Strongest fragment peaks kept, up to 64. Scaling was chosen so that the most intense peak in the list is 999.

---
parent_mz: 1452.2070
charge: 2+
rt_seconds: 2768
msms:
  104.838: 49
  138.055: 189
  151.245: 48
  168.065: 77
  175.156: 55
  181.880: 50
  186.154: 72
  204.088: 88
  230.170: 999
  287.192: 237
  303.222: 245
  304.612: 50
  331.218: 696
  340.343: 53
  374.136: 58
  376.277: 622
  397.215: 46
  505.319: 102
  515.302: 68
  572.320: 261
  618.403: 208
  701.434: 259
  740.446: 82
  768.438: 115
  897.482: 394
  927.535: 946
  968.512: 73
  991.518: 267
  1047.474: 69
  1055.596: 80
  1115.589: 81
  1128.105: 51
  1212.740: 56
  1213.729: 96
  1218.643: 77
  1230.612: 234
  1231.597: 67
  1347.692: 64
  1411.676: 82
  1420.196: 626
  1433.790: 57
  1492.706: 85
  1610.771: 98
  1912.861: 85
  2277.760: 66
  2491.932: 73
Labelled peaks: 376.277: y1, 505.319: y2, 618.403: y3, 991.518: y6, 1411.676: y9, 331.218: b1, 515.302: b3, 572.320: b4, 768.438: b6, 897.482: b7, 968.512: b8, 1115.589: b9, 1230.612: b10, 1492.706: b12, 1912.861: b15, 701.434: y4-CH4SO, 927.535: y6-CH4SO, 1218.643: y8-CH4SO, 1347.692: y9-CH4SO, 303.222: a1, 740.446: a6, 1420.196: prec-CH4SO²⁺, 374.136: int(PEM(+15.99)), 230.170: tag ion
Hits:
1) (+229.16)-TPSGPVEAFDFDEYQPEM(+15.99)LEK(+229.16): 80%
2) (+229.16)-TPSGPVEAFDFDEYQP(+15.99)EMLEK(+229.16): 15%
Localization is not certain.
Protein match: Collagen alpha-3(VI) chain (COL6A3, P12111) | Protein positions: 1893-1913 | Protein's organism: Homo sapiens | Measured neutral mass: 2902.399 Da

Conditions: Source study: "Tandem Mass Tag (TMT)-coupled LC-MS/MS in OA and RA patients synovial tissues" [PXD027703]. organism=Homo sapiens. Sample details: run type: fraction series; material: synovial tissue; mixed groups: rheumatoid arthritis pools and osteoarthritis pools; extract: high pH reversed-phase peptide fraction. Peptides were produced with trypsin as the protease. Acquisition: HCD on Q Exactive.